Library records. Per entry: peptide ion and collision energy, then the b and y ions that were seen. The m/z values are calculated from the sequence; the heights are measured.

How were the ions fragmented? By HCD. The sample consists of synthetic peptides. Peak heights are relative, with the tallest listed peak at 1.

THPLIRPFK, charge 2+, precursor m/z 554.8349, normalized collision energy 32
147.11;0.020 y1
239.11;0.660 b2
336.17;0.010 b3
435.78;0.080 y7 2+
504.31;0.030 y8 2+
660.42;0.030 y5
773.50;0.030 y6
870.56;1.000 y7

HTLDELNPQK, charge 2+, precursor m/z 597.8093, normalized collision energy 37
147.11;0.130 y1
239.11;0.590 b2
275.17;0.110 y2
352.20;0.050 b3
372.22;1.000 y3
460.73;0.020 b8 2+
467.22;0.160 b4
486.27;0.140 y4
596.27;0.270 b5
599.35;0.040 y5
709.35;0.170 b6
728.39;0.040 y6
823.39;0.230 b7
843.42;0.050 y7
956.50;0.090 y8
1057.55;0.080 y9

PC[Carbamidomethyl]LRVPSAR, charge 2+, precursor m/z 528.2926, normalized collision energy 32
175.12;1.000 y1
246.16;0.050 y2
258.09;0.260 b2
343.21;0.040 y6 2+
371.17;0.040 b3
399.75;0.160 y7 2+
405.72;0.050 b7 2+
430.24;0.280 y4
441.24;0.060 b8 2+
479.77;0.080 y8 2+
527.28;0.150 b4
529.31;0.240 y5
626.34;0.120 b5
723.40;0.030 b6
810.43;0.060 b7
881.47;0.280 b8

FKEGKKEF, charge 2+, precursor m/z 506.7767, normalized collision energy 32
166.09;0.320 y1
276.17;0.480 b2
359.72;0.100 b6 2+
405.21;0.220 b3
423.22;0.280 y3
424.24;0.460 b7 2+
433.24;0.980 y7 2+
590.33;0.140 b5
608.34;0.510 y5
718.42;0.140 b6
737.38;1.000 y6
865.48;0.260 y7